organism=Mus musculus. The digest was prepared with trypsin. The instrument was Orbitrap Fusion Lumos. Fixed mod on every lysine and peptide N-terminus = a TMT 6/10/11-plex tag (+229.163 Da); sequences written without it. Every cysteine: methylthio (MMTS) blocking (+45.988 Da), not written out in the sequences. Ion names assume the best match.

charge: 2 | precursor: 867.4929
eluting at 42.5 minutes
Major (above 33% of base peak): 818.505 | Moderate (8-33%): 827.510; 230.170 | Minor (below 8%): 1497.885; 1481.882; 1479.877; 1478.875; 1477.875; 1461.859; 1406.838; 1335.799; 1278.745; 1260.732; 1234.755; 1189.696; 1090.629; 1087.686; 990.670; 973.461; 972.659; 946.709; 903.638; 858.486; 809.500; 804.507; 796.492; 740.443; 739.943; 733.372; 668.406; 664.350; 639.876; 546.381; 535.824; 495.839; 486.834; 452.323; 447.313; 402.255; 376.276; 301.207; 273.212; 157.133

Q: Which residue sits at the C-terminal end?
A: Residue: lysine (K).

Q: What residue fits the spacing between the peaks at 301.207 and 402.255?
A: Observed difference: 101.048. Matching residue: threonine (T). Residue mass: 101.048.

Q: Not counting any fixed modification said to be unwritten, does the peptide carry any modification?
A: Yes - phosphorylation on S5.

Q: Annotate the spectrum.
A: 376.28 (y1 +K) | 447.31 (y2 +A) | 546.38 (y3 +V) | 903.64 (y4 +K) | 452.32 (y4^2+) | 535.82 (y5^2+ +S(+79.97)) | 301.21 (b1 +A) | 402.26 (b2 +T) | 664.35 (b4 +FD) | 972.66 (y5-H3PO4) | 486.83 (y5-H3PO4^2+) | 1087.69 (y6-H3PO4) | 1234.76 (y7-H3PO4) | 1335.80 (y8-H3PO4) | 668.41 (y8-H3PO4^2+) | 733.37 (b5-H3PO4) | 1090.63 (b6-H3PO4) | 1189.70 (b7-H3PO4) | 1260.73 (b8-H3PO4) | 273.21 (a1) | 818.51 (precursor-H3PO4^2+) | 858.49 (precursor-H2O^2+) | 230.17 (intact tag)

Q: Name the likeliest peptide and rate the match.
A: ATFDS(+79.97)KVAK (very strong, 99%)

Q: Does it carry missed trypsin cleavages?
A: 1 missed, following K6.

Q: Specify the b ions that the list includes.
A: b1, b2 and b4.

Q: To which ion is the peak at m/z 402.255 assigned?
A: That's b2 at m/z 402.255, in other words the first 2 residues (AT), charge 1+.

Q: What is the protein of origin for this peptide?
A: Calsequestrin-1 (Casq1, O09165), residues 212 to 220.